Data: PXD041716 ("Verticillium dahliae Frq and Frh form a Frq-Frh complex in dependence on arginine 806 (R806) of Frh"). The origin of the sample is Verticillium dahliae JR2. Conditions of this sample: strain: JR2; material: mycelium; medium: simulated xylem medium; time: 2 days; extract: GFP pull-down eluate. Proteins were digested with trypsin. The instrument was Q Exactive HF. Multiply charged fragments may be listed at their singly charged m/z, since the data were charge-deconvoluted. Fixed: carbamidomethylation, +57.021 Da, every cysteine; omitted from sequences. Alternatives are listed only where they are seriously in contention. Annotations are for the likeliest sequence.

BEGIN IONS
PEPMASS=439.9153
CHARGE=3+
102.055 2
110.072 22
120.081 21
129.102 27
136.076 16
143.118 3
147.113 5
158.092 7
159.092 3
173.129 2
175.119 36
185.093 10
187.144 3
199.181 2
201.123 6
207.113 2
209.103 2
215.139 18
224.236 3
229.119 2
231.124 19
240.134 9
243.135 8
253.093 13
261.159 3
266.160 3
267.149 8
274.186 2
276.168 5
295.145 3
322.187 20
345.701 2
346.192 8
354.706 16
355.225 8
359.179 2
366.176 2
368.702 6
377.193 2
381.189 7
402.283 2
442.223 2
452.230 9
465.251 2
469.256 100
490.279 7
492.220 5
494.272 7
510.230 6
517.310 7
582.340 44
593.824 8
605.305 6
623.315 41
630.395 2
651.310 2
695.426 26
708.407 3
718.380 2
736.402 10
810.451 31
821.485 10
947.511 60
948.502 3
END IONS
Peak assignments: 175.119 (y1); 322.187 (y2); 469.256 (y3); 582.340 (y4); 695.426 (y5); 810.451 (y6); 947.511 (y7); 243.135 (b2); 623.315 (b5); 736.402 (b6); 368.702 (b6++); 158.092 (y1-NH3); 452.230 (y3-NH3); 465.251 (y7-H2O++); 593.824 (y9-H2O++); 490.279 (b4-H2O); 605.305 (b5-H2O); 215.139 (a2); 708.407 (a6); 201.123 (int(DL-CO)); 229.119 (int(DL)); 253.093 (int(HD)); 261.159 (int(IF)); 266.160 (int(KH)); 267.149 (int(FF-CO)); 295.145 (int(FF)); 366.176 (int(HDL)); 381.189 (int(KHD)); 494.272 (int(KHDL)); 510.230 (int(EKHD)); 102.055 (immonium E); 110.072 (immonium H); 120.081 (immonium F)
Sequence: LEKHDLIFFR (prob. 99%)
Mods: none | Chemical formula: C63H96N16O15 | Mass error: -0.0 ppm | Share of listed intensity explained: 74% | Protein's organism: Verticillium dahliae | Observed mass: 1316.724 Da